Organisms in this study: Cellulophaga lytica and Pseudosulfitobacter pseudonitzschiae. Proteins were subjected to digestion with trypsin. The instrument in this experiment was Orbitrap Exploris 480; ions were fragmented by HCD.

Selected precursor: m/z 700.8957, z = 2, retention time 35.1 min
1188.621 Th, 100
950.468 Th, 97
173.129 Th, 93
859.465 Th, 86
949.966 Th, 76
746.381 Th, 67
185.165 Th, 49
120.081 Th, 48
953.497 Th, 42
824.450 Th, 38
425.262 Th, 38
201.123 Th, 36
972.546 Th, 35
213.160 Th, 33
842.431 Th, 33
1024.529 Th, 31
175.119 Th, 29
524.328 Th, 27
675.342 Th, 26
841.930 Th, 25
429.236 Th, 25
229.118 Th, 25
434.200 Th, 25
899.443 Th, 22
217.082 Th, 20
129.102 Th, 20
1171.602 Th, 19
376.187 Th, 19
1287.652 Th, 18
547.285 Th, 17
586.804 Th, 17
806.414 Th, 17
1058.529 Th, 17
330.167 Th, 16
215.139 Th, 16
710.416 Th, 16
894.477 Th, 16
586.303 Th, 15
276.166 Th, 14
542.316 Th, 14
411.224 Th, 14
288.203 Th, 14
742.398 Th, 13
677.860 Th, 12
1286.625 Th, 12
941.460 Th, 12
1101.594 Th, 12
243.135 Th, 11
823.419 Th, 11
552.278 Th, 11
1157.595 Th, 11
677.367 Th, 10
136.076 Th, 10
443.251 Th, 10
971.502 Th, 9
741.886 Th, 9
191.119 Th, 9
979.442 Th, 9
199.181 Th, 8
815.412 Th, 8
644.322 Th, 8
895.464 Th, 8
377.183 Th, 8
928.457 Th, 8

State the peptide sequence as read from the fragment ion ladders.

The uncharged mass of the precursor at m/z 700.8957 (2+) is 1399.777 Da.

The y series goes from the C-terminus, and its starting value is water plus a proton (19.018):
y1 175.119: +156.101 = R
y3 377.183: +202.064 = a gap that may be A + M, or C + V, or D + S (this step gives no order)
y4 434.200: +57.017 = G
y5 547.285: +113.085 = L/I
y6 675.342: +128.057 = Q
y7 746.381: +71.039 = A
y8 859.465: +113.084 = L/I
y9 972.546: +113.081 = L/I
y10 1101.594: +129.048 = E
y11 1188.621: +87.027 = S
The gap from the last y ion to the whole peptide (MH+) is 212.16, which corresponds to a gap that may be L/I + V (this step gives no order)

b series from the N-terminal end, starting value H+ (1.007):
b2 213.160: +212.153 = a gap that may be L/I + V (this step gives no order)
b4 429.236: +216.076 = a gap that may be C + L/I, or D + T, or E + S (this step gives no order)
b5 542.316: +113.080 = L/I

The steps fix {212.153}SELLAQLG{202.064}R, where a mass stands for residues that they leave open. L is written for L/I.

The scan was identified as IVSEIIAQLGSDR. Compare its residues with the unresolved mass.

The gap of 212.153 is IV, calculated 212.152.
The gap of 202.064 is SD, calculated 202.059.
Whole peptide: calculated 1399.767 Da, measured 1399.777.

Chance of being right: 99%
Labelled peaks: 1188.621 y11 | 859.465 y8 | 746.381 y7 | 185.165 a2 | 972.546 y9 | 213.160 b2 | 842.431 y8-NH3 | 175.119 y1 | 675.342 y6 | 429.236 b4 | 434.200 y4 | 1171.602 y11-NH3 | 547.285 y5 | 586.804 y11-NH3^2 M+1 | 330.167 int(SEI) | 586.303 y11-NH3^2 | 542.316 b5 | 411.224 b4-H2O | 1101.594 y10 | 443.251 int(SEII) | 377.183 y3